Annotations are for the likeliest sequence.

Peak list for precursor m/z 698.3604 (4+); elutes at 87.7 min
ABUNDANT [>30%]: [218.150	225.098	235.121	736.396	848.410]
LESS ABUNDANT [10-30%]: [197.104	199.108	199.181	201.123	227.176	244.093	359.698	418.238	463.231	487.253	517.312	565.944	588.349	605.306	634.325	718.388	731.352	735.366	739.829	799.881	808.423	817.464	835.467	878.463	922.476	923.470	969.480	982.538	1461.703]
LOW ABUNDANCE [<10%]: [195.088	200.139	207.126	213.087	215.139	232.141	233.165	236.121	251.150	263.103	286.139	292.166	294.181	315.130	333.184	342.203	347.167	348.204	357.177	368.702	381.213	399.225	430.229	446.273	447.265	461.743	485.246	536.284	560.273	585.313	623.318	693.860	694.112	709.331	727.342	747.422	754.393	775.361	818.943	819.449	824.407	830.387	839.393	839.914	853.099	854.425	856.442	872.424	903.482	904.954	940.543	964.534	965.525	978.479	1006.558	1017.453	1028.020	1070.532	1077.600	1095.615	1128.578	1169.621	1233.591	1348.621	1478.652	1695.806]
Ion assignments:
218.150: y2+
430.229: y4+
487.253: y5+
634.325: y6+
735.366: y7+
872.424: y8+
969.480: y9+
485.246: y9++
1070.532: y10+
1233.591: y11+
1348.621: y12+
1461.703: y13+
731.352: y13++
799.881: y14++
1695.806: y15+
848.410: y15++
565.944: y15+++
904.954: y16++
978.479: y17++
1028.020: y18++
225.098: b2+
536.284: b5+
623.318: b6+
736.396: b7+
368.702: b7++
835.467: b8+
418.238: b8++
982.538: b9+
1095.615: b10+
200.139: y2-H2O+
201.123: y2-NH3+
235.121: y5-H2O++
854.425: y8-H2O+
839.393: y15-H2O++
605.306: b6-H2O+
718.388: b7-H2O+
359.698: b7-H2O++
817.464: b8-H2O+
964.534: b9-H2O+
1077.600: b10-H2O+
197.104: a2+
693.860: parent-H2O++++
694.112: parent-NH3++++
199.108: internal-PT
213.087: internal-PD
215.139: internal-TL
251.150: internal-HL
286.139: internal-SPT
348.204: internal-LPH
399.225: internal-SPTL
463.231: internal-PHLD
727.342: internal-PHLDYT
Candidates:
- HSPTLSLVFLPHLDYTPHTFGPDAK (99%)
Mods: none
Chemical formula: C131H192N32O36
Intensity explained: 67%
Source protein: Phosphodiesterase (BHS09_21230, A0AAE6KTL8)
Organism: Myxococcus xanthus
Order not fixed by the main ion series: H1-S2, P3-L5, P22-D23, A24-K25

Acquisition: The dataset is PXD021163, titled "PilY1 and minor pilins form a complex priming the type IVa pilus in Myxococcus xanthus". The analysed material came from Myxococcus xanthus DK 1622. Recorded for this sample: strain: DK1622 derivative. Proteins were subjected to digestion with trypsin. Which instrument? Q Exactive.